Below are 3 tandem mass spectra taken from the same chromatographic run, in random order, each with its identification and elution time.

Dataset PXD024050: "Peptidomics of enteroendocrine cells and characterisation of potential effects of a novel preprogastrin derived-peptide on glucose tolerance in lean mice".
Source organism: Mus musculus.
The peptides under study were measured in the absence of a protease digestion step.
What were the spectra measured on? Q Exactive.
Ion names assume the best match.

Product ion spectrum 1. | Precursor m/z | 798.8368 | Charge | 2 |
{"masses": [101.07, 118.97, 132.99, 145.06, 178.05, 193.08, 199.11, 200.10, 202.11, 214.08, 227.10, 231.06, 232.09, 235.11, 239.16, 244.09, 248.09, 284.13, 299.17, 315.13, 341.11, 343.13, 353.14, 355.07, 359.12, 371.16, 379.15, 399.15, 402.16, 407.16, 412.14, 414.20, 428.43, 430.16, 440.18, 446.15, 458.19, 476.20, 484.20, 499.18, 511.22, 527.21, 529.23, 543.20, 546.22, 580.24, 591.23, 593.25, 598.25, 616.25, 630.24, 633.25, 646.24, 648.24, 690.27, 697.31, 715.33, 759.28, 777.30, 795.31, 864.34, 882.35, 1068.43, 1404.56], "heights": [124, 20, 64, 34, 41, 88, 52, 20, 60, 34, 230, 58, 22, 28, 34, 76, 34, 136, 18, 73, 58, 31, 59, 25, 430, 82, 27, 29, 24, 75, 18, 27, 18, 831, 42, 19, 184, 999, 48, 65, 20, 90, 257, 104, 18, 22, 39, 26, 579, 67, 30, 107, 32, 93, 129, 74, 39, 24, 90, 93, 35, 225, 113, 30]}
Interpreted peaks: {"193.08": "y2 +SS", "379.15": "y4 +EG", "476.20": "y5 +P", "591.23": "y6 +D", "648.24": "y7 +G", "795.31": "y8 +F", "882.35": "y9 +S", "1068.43": "y11 +SV", "231.06": "b2 +DD", "359.12": "b3 +Q", "430.16": "b4 +A", "529.23": "b5 +V", "616.25": "b6 +S", "715.33": "b7 +V", "232.09": "y3-18", "458.19": "y5-18", "630.24": "y7-18", "777.30": "y8-18", "864.34": "y9-18", "341.11": "b3-18", "412.14": "b4-18", "511.22": "b5-18", "598.25": "b6-18", "697.31": "b7-18", "402.16": "a4", "145.06": "internal-GS", "199.11": "internal-PE-28", "200.10": "internal-QA", "227.10": "internal-PE", "235.11": "internal-SF", "244.09": "internal-DQ", "284.13": "internal-PEG", "299.17": "internal-QAV", "315.13": "internal-DQA", "371.16": "internal-PEGS", "399.15": "internal-GDPE", "407.16": "internal-SFGD", "414.20": "internal-DQAV", "101.07": "immonium Q"}
Putative peptide: DDQAVSVSFGDPEGSS
Reliability: secure, 99%
Other contenders: none close
tR = 79.3 min

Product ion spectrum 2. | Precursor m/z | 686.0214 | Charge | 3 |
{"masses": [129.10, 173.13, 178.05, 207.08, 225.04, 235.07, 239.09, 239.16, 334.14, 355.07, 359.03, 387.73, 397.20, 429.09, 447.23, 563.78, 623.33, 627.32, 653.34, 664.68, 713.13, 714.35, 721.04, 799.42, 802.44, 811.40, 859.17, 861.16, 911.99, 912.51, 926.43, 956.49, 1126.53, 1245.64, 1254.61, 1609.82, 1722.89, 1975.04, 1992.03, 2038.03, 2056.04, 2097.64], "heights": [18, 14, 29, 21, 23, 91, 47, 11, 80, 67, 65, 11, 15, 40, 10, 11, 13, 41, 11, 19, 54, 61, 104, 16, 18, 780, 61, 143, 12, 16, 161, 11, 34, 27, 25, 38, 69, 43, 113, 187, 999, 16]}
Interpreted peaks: {"627.32": "y5", "714.35": "y6 +S", "811.40": "y7 +P", "926.43": "y8 +D", "1126.53": "y10 +SL", "563.78": "y10^2", "1254.61": "y11 +Q", "1609.82": "y14 +KNL", "235.07": "b2 +M[Oxidation]S", "334.14": "b3 +V", "447.23": "b4 +L", "802.44": "b7 +KNL", "1245.64": "b11", "623.33": "b11^2", "1722.89": "b15", "397.20": "y7-18^2", "207.08": "a2", "664.68": "parent-64^3", "2056.04": "parent"}
Putative peptide: M[Oxidation]SVLKNLQSLDPSHRISD
Reliability: secure, 99%
Other contenders: none close
tR = 64.1 min

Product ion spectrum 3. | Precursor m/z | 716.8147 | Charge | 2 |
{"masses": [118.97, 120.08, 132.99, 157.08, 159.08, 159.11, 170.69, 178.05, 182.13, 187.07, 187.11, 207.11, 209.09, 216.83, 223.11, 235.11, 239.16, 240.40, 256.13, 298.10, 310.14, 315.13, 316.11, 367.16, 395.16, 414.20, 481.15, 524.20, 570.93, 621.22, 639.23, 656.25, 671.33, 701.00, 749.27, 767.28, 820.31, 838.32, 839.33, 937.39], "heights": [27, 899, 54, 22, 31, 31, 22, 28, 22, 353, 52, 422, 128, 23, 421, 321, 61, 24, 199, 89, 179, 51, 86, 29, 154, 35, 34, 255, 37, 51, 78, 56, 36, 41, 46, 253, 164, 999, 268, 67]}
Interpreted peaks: {"223.11": "y2 +FG", "310.14": "y3 +S", "209.09": "b2 +[Gln->pyro-Glu]-QP", "395.16": "b4 +GE", "524.20": "b5 +E", "639.23": "b6 +D", "767.28": "b7 +Q", "838.32": "b8 +A", "937.39": "b9 +V", "621.22": "b6-18", "749.27": "b7-18", "820.31": "b8-18", "159.08": "internal-GE-28", "159.11": "internal-VS-28", "187.07": "internal-GE", "187.11": "internal-VS", "207.11": "internal-SF-28", "235.11": "internal-SF", "298.10": "internal-GEE-18", "315.13": "internal-DQA", "316.11": "internal-GEE", "414.20": "internal-DQAV", "656.25": "internal-PGEEDQ", "120.08": "immonium F"}
Putative peptide: [Gln->pyro-Glu]-QPGEEDQAVSVSFG
Reliability: secure, 99%
Other contenders: none close
tR = 97.7 min